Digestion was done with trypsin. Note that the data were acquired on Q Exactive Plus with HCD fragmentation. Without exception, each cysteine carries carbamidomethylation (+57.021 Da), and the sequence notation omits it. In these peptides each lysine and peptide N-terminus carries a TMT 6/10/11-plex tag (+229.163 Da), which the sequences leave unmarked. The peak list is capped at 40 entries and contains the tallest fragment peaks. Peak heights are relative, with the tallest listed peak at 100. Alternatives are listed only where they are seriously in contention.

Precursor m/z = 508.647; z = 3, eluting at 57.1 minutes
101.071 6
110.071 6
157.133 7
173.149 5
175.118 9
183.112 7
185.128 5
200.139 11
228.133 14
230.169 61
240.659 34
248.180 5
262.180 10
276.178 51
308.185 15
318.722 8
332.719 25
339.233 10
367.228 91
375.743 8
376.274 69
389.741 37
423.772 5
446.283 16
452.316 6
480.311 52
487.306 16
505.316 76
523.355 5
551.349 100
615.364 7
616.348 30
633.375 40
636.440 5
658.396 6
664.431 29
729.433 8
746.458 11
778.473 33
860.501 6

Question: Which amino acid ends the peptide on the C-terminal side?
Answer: Lysine, i.e. K.

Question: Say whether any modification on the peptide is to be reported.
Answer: None.

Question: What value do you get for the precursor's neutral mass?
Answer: 1522.919 Da, from (m/z − 1.00728) × 3.

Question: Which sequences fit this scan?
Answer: HLALNLQEK
Chance of being right: 99%

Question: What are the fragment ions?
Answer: 101.07: imm(Q), 110.07: imm(H), 157.13: internal LA-CO, 185.13: internal LA, 200.14: internal LN-CO, 228.13: internal LN, 230.17: intact tag, 240.66: b2++, 276.18: b3++, 308.19: y3-H2O++, 332.72: b4++, 339.23: a1+, 367.23: b1+, 376.27: y1+, 389.74: b5++, 446.28: b6++, 452.32: a2+, 480.31: b2+, 487.31: y2-H2O+, 505.32: y2+, 523.36: a3+, 551.35: b3+, 615.36: y3-H2O+, 616.35: y3-NH3+, 633.38: y3+, 636.44: a4+, 664.43: b4+, 729.43: y4-NH3+, 746.46: y4+, 778.47: b5+, 860.50: y5+

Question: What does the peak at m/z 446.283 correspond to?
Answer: The m/z 446.283 peak is b6++, meaning the first 6 residues (HLALNL), charge 2+.

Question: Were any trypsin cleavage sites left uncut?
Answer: Count: 0.

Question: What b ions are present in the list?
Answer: b1, b2, b3, b4, b5 and b6.

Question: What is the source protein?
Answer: Structural maintenance of chromosomes protein 1A (Smc1a, Q9CU62), residues 726 to 734.